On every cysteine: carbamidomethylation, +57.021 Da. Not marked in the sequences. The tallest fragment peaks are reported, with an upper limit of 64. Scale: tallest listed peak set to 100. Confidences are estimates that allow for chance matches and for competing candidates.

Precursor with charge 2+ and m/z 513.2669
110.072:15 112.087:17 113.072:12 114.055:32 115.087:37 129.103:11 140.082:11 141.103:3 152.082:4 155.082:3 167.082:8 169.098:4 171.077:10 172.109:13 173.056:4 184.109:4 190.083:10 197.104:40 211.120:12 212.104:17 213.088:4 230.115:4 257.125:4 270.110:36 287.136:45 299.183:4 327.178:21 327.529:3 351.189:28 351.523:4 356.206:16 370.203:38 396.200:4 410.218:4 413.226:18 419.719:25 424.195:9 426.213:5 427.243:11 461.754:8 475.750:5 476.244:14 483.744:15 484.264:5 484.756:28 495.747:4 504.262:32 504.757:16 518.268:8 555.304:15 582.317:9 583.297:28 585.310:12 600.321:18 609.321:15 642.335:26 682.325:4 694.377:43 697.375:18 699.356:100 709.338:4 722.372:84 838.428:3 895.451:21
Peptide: [Acetyl]-AGRGGAARPNG (prob. 0.99)
Calculated mass: 1024.5162 Da; Error: +2.9 ppm; Intensity explained: 59%; Cleavages seen: 9 of 10; Species: Homo sapiens; Stretches of unproven order: none
Ions assigned:
* 112.09 = imm(R-NH3)
* 114.06 = b(1)
* 171.08 = b(2)
* 173.06 = y(2)-NH3
* 184.11 = internal PN-CO
* 190.08 = y(2)
* 212.10 = internal PN
* 257.13 = internal GGAA
* 270.11 = y(3)-NH3
* 287.14 = y(3)
* 299.18 = a(3)
* 327.18 = b(3)
* 356.21 = internal GAAR
* 370.20 = b(8)^2
* 410.22 = b(9)-NH3^2
* 419.72 = y(9)-NH3^2
* 424.20 = b(5)-NH3
* 426.21 = y(4)-NH3
* 475.75 = b(10)^2
* 504.26 = prec-H2O^2
* 504.76 = prec-NH3^2
* 555.30 = a(7)
* 583.30 = b(7)
* 585.31 = y(6)
* 642.34 = y(7)
* 682.33 = y(8)-NH3
* 699.36 = y(8)
* 722.37 = b(8)-NH3
* 838.43 = y(9)-NH3
* 895.45 = y(10)-NH3

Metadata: In terms of species, the sample is from Homo sapiens. Sample conditions: strain: EBV-transformed B-lymphoblastoid cell line; material: cells; medium: RPMI with 10% fetal calf serum; extract: HLA-DQ bound peptides, anti-DQ affinity purification and acid elution; method: nano-LC C18, Q Exactive data-dependent acquisition, positive mode. Fragmentation mode: HCD.